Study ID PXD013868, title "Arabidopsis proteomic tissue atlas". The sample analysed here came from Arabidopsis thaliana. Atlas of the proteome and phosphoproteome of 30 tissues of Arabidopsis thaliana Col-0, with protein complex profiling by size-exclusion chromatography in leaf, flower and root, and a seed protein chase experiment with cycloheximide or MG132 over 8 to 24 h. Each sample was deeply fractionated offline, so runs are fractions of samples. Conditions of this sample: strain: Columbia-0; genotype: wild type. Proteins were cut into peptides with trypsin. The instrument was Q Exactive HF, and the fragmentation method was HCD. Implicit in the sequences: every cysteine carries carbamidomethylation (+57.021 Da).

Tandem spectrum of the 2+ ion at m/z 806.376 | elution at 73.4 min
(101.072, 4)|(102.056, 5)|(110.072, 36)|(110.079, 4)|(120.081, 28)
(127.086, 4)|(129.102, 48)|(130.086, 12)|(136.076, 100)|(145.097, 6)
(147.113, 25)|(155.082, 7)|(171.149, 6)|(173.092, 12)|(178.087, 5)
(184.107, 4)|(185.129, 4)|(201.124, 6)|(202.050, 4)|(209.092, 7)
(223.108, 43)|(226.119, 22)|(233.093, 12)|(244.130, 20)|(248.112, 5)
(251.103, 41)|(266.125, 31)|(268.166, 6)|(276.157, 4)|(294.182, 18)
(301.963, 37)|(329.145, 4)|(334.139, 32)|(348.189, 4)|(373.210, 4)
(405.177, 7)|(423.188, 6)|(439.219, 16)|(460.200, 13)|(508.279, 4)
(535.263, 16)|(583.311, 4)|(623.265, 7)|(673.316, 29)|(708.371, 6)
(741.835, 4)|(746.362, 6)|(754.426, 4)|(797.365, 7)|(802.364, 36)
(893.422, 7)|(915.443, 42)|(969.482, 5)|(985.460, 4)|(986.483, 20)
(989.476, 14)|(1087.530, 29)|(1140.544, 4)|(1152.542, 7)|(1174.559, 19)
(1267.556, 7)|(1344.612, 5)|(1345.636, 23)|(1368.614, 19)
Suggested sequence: DKTDYGWYTTSFK
Match confidence: probable, 90%
Competing matches: none found
Modified residues: none
Theoretical neutral mass: 1610.7253 Da
Intensity explained: 37%
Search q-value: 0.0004
Residues the ladder does not order: D1-K2, G6-W7, T9-S11
What each peak is:
136.076 → Y immonium
129.102 → y1-H2O
120.081 → F immonium
147.113 → y1
226.119 → b2-H2O
244.130 → b2
1368.614 → y11
294.182 → y2
989.476 → y8
460.200 → b4
130.086 → y1-NH3
797.365 → precursor-H2O++
1152.542 → y9
1267.556 → y10
623.265 → b5
746.362 → y6
583.311 → y5